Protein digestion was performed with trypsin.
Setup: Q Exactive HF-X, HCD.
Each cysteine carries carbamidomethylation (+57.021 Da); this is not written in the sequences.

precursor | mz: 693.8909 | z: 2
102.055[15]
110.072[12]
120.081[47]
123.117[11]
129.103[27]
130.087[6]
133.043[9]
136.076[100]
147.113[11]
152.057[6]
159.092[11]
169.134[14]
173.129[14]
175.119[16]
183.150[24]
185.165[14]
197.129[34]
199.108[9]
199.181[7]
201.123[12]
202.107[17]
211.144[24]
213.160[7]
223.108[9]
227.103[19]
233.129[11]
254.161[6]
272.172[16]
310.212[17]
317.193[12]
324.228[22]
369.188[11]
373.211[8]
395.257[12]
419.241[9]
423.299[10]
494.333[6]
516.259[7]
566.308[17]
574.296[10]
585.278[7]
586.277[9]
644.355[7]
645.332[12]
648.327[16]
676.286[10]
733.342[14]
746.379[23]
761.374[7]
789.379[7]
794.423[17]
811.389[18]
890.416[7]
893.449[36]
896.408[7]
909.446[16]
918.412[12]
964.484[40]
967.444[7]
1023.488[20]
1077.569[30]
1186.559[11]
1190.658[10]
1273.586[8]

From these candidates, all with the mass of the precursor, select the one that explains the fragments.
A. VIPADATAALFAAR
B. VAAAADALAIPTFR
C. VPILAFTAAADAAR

The answer is VPILAFTAAADAAR, option C. How many b and y ions does each candidate match? 6 for A, 2 for B and 14 for C.

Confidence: confident
Peaks accounted for: 120.08 -> immonium F, 169.13 -> a2, 175.12 -> y1, 197.13 -> b2, 310.21 -> b3, 317.19 -> y3, 324.23 -> PIL internal, 423.30 -> b4, 494.33 -> b5, 574.30 -> y6, 644.36 -> y13(2+), 645.33 -> y7, 746.38 -> y8, 893.45 -> y9, 964.48 -> y10, 1077.57 -> y11, 1190.66 -> y12